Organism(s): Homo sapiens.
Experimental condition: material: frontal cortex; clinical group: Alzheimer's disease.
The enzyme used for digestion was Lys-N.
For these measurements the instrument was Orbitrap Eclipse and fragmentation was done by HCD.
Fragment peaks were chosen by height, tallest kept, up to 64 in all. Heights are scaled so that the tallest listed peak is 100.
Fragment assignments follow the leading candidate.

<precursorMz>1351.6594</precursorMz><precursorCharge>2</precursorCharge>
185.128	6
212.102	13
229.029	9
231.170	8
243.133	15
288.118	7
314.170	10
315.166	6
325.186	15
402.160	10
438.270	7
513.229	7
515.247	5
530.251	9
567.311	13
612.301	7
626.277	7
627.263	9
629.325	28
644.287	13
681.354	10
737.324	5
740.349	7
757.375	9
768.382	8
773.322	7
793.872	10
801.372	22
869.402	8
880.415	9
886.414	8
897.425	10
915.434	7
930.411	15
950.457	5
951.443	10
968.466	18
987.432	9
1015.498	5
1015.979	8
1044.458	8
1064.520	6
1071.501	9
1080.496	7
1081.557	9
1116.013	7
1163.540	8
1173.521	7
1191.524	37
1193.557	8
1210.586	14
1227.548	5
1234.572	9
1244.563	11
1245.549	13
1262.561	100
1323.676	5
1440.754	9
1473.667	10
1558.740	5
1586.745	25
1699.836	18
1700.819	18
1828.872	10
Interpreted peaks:
* 231.170 = y2
* 1440.754 = y13
* 315.166 = b3
* 530.251 = b5
* 629.325 = b6
* 801.372 = b8
* 930.411 = b9
* 987.432 = b10
* 1044.458 = b11
* 1191.524 = b12
* 1262.561 = b13
* 1473.667 = b15
* 737.324 = b15(2+)
* 1586.745 = b16
* 793.872 = b16(2+)
* 1699.836 = b17
* 1828.872 = b18
* 513.229 = b5-NH3
* 612.301 = b6-NH3
* 1173.521 = b12-H2O
* 1244.563 = b13-H2O
* 1245.549 = b13-NH3
* 1163.540 = b23-NH3(2+)
* 1234.572 = a13
* 1558.740 = a16
* 185.128 = internal AL
* 212.102 = internal PN
* 243.133 = internal LE
* 288.118 = internal DAT
* 314.170 = internal EAL
* 325.186 = internal PNI
* 402.160 = internal DATN
* 438.270 = internal PNIL
* 567.311 = internal PNILE
* 681.354 = internal PNILEN
Top hit: KDATNVGDEGGFAPNILENSEALELV - confident
Modifications: none | Backbone bonds with an ion: 14 of 25 | Order not fixed by the main ion series: K1-A3, T4-N5, G7-D8, P14-N15, N19-E24, L25-V26